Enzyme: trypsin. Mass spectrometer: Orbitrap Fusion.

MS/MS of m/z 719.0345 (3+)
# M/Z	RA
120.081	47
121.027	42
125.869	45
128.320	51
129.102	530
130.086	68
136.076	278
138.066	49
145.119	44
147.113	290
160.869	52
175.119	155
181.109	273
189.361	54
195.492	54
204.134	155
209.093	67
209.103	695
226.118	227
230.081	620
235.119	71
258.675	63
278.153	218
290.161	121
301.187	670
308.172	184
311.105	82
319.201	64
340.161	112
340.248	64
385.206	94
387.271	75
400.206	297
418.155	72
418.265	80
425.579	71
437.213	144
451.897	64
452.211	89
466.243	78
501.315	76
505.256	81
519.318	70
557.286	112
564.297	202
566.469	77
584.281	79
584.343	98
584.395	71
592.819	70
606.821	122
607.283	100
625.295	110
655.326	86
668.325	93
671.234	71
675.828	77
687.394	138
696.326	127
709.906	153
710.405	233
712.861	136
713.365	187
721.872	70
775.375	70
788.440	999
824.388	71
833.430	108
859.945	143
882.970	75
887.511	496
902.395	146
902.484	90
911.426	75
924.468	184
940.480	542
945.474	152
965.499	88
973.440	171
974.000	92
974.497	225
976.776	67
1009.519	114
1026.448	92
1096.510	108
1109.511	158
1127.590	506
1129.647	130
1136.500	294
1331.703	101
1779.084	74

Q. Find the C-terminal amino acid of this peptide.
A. R = arginine.

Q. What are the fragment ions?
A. y1 (175.119), y3 (387.271), y4 (501.315), y5 (687.394), y6 (788.440), y7 (887.511), y9 (1129.647), y11 (1331.703), y15++ (859.945), y16++ (924.468), y17++ (974.000), y18++ (1009.519), b2 (209.103), b3 (308.172), b4 (437.213), b6 (625.295), b7 (696.326), b8 (824.388), b9 (911.426), b10 (1026.448), y12-NH3++ (721.872), b3-H2O (290.161), b6-H2O (607.283), a2 (181.109), prec-NH3+++ (713.365)

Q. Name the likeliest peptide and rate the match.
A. HAVESTAQSDNKVTWNVIR (0.99)

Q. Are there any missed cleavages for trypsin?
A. No cut occurred after K12, so the count is 1.

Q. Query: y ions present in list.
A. y1, y3, y4, y5, y6, y7, y9, y11, y15, y16, y17 and y18.

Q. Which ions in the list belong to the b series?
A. b2, b3, b4, b6, b7, b8, b9 and b10.